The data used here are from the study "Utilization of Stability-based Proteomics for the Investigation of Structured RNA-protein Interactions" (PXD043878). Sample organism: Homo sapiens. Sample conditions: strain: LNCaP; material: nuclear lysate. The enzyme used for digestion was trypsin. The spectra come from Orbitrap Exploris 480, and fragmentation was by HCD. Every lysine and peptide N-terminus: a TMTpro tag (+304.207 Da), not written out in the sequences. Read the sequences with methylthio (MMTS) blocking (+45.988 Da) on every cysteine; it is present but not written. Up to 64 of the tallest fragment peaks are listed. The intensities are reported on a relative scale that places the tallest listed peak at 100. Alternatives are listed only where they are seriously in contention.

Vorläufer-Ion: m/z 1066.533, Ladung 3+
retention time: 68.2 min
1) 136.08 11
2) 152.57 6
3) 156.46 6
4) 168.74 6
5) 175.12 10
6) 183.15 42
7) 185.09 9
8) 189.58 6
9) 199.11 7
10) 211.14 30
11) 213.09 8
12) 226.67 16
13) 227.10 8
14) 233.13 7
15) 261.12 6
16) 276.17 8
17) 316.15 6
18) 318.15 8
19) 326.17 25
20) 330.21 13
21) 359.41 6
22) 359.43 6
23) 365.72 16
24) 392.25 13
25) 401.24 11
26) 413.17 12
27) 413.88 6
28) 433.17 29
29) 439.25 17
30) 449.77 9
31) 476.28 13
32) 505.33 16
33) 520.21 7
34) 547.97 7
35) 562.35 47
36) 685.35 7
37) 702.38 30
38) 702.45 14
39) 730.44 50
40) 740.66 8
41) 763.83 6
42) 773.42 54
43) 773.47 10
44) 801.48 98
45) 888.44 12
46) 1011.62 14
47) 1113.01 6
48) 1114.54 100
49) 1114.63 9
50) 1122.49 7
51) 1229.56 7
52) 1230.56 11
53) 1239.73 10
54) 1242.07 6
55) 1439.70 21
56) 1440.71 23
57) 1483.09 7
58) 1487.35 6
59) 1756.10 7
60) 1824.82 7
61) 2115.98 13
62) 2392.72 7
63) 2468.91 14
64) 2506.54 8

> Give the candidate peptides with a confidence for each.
{"SLGPAAPIIDSPYGDPIDPEDAPESITR": "99%"}

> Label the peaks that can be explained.
136.08 immonium Y; 175.12 y1; 183.15 PI-CO internal; 185.09 SP internal; 199.11 PE-CO internal; 211.14 PI internal; 213.09 DP internal; 227.10 PE internal; 233.13 PY-CO internal; 261.12 PY internal; 276.17 y2; 316.15 IDS internal; 318.15 PYG internal; 326.17 DPI internal; 392.25 b1; 413.17 PEDA internal; 433.17 PYGD internal; 439.25 PIID internal; 476.28 y4; 505.33 b2; 562.35 b3; 685.35 y6-NH3; 702.38 y6; 702.45 a5; 730.44 b5; 773.42 y7; 801.48 b6; 888.44 y8; 1011.62 b8; 1114.54 y10; 1229.56 y11; 1230.56 y11 M+1; 1239.73 b10; 1439.70 y13; 1440.71 y13 M+1

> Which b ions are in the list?
b1, b2, b3, b5, b6, b8 and b10.

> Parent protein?
Cleavage stimulation factor subunit 2 tau variant (CSTF2T, Q9H0L4), residues 103 to 130.